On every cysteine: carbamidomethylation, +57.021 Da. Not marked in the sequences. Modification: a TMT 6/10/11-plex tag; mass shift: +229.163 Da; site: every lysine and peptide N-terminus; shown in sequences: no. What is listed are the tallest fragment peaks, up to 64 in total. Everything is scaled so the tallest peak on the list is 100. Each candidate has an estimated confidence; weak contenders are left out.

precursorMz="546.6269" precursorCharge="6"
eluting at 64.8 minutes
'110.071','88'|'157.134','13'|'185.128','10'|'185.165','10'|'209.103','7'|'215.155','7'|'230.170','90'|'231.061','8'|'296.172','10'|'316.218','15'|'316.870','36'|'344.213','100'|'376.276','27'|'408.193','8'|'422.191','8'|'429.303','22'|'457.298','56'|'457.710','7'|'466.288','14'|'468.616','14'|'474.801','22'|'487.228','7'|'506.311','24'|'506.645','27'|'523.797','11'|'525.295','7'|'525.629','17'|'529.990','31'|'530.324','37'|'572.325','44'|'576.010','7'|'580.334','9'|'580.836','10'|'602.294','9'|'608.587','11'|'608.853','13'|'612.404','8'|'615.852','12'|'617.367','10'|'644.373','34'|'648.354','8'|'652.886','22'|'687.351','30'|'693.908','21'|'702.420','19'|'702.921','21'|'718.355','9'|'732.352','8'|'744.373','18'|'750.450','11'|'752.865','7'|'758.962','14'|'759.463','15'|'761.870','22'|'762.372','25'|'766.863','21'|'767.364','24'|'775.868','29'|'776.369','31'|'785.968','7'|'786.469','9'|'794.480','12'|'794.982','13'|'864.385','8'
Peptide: NIDDGTSDRPYSHALVAGIDRYPRK (confidence 0.99)
Monoisotopic mass: 3273.7260 Da
Share of listed intensity explained: 84%
Backbone bonds with an ion: 15 of 24
Protein match: Large ribosomal subunit protein eL27 (Rpl27, P61358)
Taxon: Mus musculus
Precursor neutral mass: 3273.718 Da
Order not shown by the fragments: T6-R9, P10-Y11, G18-D20, R21-R24
Ion assignments: 376.276 y1, 474.801 y5²⁺, 316.870 y5³⁺, 617.367 y8²⁺, 652.886 y9²⁺, 702.420 y10²⁺, 468.616 y10³⁺, 758.962 y11²⁺, 506.311 y11³⁺, 794.480 y12²⁺, 529.990 y12³⁺, 344.213 b1, 457.298 b2, 572.325 b3, 687.351 b4, 744.373 b5, 602.294 b9²⁺, 732.352 b11²⁺, 775.868 b12²⁺, 612.404 y3-NH3, 466.288 y5-NH3²⁺, 523.797 y6-NH3²⁺, 608.853 y8-NH3²⁺, 644.373 y9-NH3²⁺, 693.908 y10-NH3²⁺, 750.450 y11-NH3²⁺, 785.968 y12-NH3²⁺, 766.863 b12-H2O²⁺, 316.218 a1, 429.303 a2, 157.134 int. AL-CO, 185.128 int. AL, 209.103 int. HA, 231.061 int. DD, 110.071 imm(H), 230.170 tag ion, 506.645 y11³⁺ iso1, 530.324 y12³⁺ iso1, 702.921 y10²⁺ iso1, 759.463 y11²⁺ iso1, 767.364 b12-H2O²⁺ iso1, 776.369 b12²⁺ iso1, 786.469 y12-NH3²⁺ iso1, 794.982 y12²⁺ iso1

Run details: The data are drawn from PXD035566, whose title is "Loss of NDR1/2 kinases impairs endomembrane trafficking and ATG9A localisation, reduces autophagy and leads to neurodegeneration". The sample derives from Mus musculus. The study asks how loss of the kinases NDR1 and NDR2 in neurons affects brain proteostasis, endocytosis and autophagy. Hippocampi from five neuron-specific Ndr1/2 double knockout mice and five control littermates at postnatal day 20 were TMT 10-plex labelled and analysed for total proteome and phosphoproteome. Only two runs are deposited: one high-pH fraction of the total proteome acquired with two fragmentation methods. Experimental condition: strain: C57BL/6J background; material: hippocampus; time: postnatal day 20; extract: total proteome (phospho-enrichment flow-through), high-pH reversed-phase fraction; tmt mix: 5 control and 5 Ndr1/2 double knockout hippocampi; fraction: high-pH fraction 4. The peptides result from digestion with trypsin. Tandem mass spectra were obtained on Orbitrap Eclipse by means of HCD fragmentation.